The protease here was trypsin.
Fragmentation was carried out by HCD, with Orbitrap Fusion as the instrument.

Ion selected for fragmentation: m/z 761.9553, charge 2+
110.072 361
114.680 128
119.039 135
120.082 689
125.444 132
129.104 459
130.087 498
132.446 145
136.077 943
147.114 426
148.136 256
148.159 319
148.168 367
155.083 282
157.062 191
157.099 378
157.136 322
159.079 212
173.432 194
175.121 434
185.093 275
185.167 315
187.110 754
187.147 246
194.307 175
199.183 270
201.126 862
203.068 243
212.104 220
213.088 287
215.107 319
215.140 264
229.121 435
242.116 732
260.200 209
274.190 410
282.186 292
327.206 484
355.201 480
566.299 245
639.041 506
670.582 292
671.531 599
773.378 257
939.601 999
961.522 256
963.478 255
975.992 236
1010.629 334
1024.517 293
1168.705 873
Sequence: SPGLSAAPAIALEVVK [very likely]
PTMs: none; Chemical formula: C69H119N17O21; Share of listed intensity explained: 34%; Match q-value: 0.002; Neutral mass: 1521.896 Da
Identified fragments: 147.11 = y1 | 939.60 = y9 | 1010.63 = y10 | 1168.71 = y12 | 185.09 = b2 | 242.12 = b3 | 355.20 = b4 | 129.10 = y1-H2O | 130.09 = y1-NH3 | 566.30 = b7-H2O | 157.10 = a2 | 327.21 = a4 | 282.19 = int(PAI)